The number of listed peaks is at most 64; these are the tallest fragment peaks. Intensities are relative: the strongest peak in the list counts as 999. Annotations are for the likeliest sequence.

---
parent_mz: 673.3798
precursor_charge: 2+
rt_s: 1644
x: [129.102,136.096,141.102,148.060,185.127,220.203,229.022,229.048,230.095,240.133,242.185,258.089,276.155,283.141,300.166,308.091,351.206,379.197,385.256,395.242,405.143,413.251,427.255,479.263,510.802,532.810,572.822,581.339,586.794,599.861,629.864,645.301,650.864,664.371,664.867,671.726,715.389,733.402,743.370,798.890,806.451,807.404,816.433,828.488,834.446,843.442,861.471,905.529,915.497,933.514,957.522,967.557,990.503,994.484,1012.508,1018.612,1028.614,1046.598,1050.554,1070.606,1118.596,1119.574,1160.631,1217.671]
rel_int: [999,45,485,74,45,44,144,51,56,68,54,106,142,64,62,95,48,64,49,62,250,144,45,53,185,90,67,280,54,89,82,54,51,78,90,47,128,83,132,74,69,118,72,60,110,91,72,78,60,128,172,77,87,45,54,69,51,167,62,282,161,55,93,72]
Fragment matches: 148.060 (y1+), 276.155 (y2+), 861.471 (y7+), 990.503 (y8+), 1118.596 (y9+), 1217.671 (y10+), 715.389 (b6+), 828.488 (b7+), 957.522 (b8+), 479.263 (b8++), 1070.606 (b9+), 599.861 (b10++), 743.370 (y6-NH3+), 843.442 (y7-H2O+), 664.371 (prec-H2O++), 664.867 (prec-NH3++)
Top candidate: KVKETELELKE
How sure: secure
Mods: none
Calculated mass: 1344.7500 Da
Intensity explained: 25%
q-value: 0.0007
From protein: Septin-8 (SEPTIN8, Q92599)
Order not fixed by the main ion series: T5-E6

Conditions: The sample is from Homo sapiens. Recorded for this sample: material: frontal cortex; clinical group: Alzheimer's disease. enzyme=Lys-N. Instrument = Orbitrap Eclipse; fragmentation = HCD.